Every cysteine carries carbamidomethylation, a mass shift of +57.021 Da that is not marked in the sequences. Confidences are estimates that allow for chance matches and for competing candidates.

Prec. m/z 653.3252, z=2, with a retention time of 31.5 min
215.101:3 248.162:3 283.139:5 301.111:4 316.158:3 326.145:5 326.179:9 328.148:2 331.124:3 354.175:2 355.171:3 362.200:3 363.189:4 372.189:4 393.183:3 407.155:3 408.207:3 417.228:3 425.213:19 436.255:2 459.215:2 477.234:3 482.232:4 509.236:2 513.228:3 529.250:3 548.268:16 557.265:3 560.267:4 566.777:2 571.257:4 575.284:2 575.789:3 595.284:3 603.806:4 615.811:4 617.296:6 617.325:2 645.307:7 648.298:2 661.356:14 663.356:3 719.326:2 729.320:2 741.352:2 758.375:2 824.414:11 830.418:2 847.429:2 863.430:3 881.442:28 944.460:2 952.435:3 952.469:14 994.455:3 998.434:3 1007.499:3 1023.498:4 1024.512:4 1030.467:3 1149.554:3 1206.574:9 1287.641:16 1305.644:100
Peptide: GVS(-18.01)GAAGYIADNTK
Chance of being right: 0.85
Also possible: none in contention
Chemical formula: C56H88N16O20
Source protein: Susd and RagB outer membrane lipoprotein (SAMN05444388_10227, A0A1M5IBB6)
Location: 387-400
Taxon: Flavobacterium johnsoniae
Neutral mass: 1304.636 Da
Peaks accounted for:
215.101 3 unknown
248.162 3 y2
283.139 5 b4
301.111 4 unknown
316.158 3 unknown
326.145 5 unknown
326.179 9 unknown
328.148 2 unknown
331.124 3 int(DNT)
354.175 2 b5
355.171 3 unknown
362.200 3 y3
363.189 4 unknown
372.189 4 unknown
393.183 3 unknown
407.155 3 unknown
408.207 3 unknown
417.228 3 unknown
425.213 19 b6
436.255 2 unknown
459.215 2 y4-H2O
477.234 3 y4
482.232 4 b7
509.236 2 unknown
513.228 3 unknown
529.250 3 unknown
548.268 16 y5
557.265 3 unknown
560.267 4 unknown
566.777 2 y12-NH3^2+
571.257 4 unknown
575.284 2 y12^2+
575.789 3 y12^2+ 13C
595.284 3 unknown
603.806 4 unknown
615.811 4 y13-H2O^2+
617.296 6 unknown
617.325 2 unknown
645.307 7 b8
648.298 2 unknown
661.356 14 y6
663.356 3 unknown
719.326 2 unknown
729.320 2 unknown
741.352 2 unknown
758.375 2 b9
824.414 11 y7
830.418 2 unknown
847.429 2 unknown
863.430 3 y8-H2O
881.442 28 y8
944.460 2 b11
952.435 3 unknown
952.469 14 y9
994.455 3 unknown
998.434 3 unknown
1007.499 3 unknown
1023.498 4 y10
1024.512 4 unknown
1030.467 3 unknown
1149.554 3 y12
1206.574 9 unknown
1287.641 16 unknown
1305.644 100 p

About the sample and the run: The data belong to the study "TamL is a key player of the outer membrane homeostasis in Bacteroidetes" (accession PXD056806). Biological source: Flavobacterium johnsoniae. The sample: medium: CYE medium. The proteins had been digested by trypsin. Instrument = timsTOF Pro.